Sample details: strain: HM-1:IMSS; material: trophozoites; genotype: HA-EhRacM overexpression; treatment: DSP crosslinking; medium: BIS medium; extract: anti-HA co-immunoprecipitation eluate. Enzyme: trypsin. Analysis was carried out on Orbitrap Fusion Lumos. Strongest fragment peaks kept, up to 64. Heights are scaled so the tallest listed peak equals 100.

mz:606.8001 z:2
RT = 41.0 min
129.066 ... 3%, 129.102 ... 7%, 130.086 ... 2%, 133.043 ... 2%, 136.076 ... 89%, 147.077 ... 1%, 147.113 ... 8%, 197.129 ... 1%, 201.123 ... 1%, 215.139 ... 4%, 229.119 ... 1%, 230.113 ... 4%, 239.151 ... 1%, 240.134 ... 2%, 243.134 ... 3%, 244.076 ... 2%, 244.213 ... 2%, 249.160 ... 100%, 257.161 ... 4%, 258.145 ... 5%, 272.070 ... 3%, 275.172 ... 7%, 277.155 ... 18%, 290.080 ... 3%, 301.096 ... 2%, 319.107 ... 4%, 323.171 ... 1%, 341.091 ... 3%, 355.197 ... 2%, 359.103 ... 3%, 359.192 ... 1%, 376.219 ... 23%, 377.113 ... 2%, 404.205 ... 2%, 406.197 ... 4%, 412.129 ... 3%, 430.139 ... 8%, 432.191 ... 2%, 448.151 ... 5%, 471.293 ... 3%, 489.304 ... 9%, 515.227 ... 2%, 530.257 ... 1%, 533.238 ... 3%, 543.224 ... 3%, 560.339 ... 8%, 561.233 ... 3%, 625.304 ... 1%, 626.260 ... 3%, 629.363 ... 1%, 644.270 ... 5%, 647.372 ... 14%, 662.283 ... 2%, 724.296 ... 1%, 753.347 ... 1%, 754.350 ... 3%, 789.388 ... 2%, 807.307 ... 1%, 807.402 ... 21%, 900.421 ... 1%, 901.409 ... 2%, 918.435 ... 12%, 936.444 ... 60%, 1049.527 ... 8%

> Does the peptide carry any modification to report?
Yes, the following: carbamidomethylation on C4.

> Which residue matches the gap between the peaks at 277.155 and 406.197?
They sit 129.042 apart, and that matches glutamate (E) (residue mass 129.043).

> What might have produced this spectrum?
YIEC(cam)SALTQK
Match confidence: very strong, 99%

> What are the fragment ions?
249.160 a2; 136.076 Y immonium; 936.444 y8; 376.219 y3; 807.402 y7; 277.155 b2; 647.372 y6; 918.435 y8-H2O; 489.304 y4; 560.339 y5; 1049.527 y9; 147.113 y1; 275.172 y2; 129.102 y1-H2O; 258.145 y2-NH3; 448.151 int. EC(cam)SA; 215.139 int. LT; 257.161 y2-H2O; 230.113 int. TQ; 406.197 b3; 319.107 int. C(cam)SA; 272.070 int. EC(cam)-H2O; 359.103 int. EC(cam)S-H2O; 290.080 int. EC(cam); 243.134 int. IE; 471.293 y4-H2O; 130.086 y1-NH3; 432.191 int. C(cam)SAL; 789.388 y7-H2O; 377.113 int. EC(cam)S; 133.043 C(cam) immonium; 301.096 int. C(cam)SA-H2O; 404.205 y7^2+; 629.363 y6-H2O; 359.192 y3-NH3; 724.296 b6; 197.129 int. LT-H2O

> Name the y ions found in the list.
y1, y2, y3, y4, y5, y6, y7, y8 and y9.

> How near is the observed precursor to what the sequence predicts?
Calc. m/z 606.8001, error 0.0 ppm.

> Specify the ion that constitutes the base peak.
m/z 249.160 corresponds to a2, i.e. the first 2 residues (YI), charge 1+, minus CO.